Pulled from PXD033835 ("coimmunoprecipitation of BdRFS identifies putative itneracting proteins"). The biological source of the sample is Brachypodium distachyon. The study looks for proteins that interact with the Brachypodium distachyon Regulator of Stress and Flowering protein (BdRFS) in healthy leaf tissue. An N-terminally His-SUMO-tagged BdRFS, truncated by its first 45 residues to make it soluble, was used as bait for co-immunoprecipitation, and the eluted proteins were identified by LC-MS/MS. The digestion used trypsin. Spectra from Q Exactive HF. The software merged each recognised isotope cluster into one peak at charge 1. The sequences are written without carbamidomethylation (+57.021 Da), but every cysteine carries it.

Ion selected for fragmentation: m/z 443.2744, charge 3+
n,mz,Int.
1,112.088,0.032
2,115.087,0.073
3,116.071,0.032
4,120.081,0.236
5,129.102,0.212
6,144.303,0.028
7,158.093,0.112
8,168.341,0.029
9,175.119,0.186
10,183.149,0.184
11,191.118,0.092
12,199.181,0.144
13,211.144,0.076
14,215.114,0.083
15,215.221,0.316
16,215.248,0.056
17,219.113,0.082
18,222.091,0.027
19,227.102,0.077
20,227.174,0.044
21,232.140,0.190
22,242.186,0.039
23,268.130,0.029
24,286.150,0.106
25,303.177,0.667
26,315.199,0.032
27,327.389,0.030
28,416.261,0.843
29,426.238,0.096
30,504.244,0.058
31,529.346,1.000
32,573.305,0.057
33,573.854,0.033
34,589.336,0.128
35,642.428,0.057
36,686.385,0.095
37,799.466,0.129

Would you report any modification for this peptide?
No, nothing to report.

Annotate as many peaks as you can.
175.119 → y1
232.140 → y2
303.177 → y3
416.261 → y4
529.346 → y5
642.428 → y6
242.186 → b2
589.336 → b5
686.385 → b6
799.466 → b7
158.093 → y1-NH3
215.114 → y2-NH3
286.150 → y3-NH3
183.149 → PI-CO internal
191.118 → AF-CO internal
199.181 → IL-CO internal
211.144 → PI internal
219.113 → AF internal
227.102 → EP internal
227.174 → IL internal
112.088 → immonium R-NH3
120.081 → immonium F

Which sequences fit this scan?
LKAFEPILLAGR
Confidence: good, 95%
Lower-ranked matches: nothing close

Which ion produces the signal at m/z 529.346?
Ion: y5. m/z: 529.346. Corresponds to the last 5 residues (LLAGR), charge 1+.

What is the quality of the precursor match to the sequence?
With a calculated m/z of 443.2747, the error comes to -0.7 ppm.

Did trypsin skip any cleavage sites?
Cleavage did not occur after K2; the total is 1.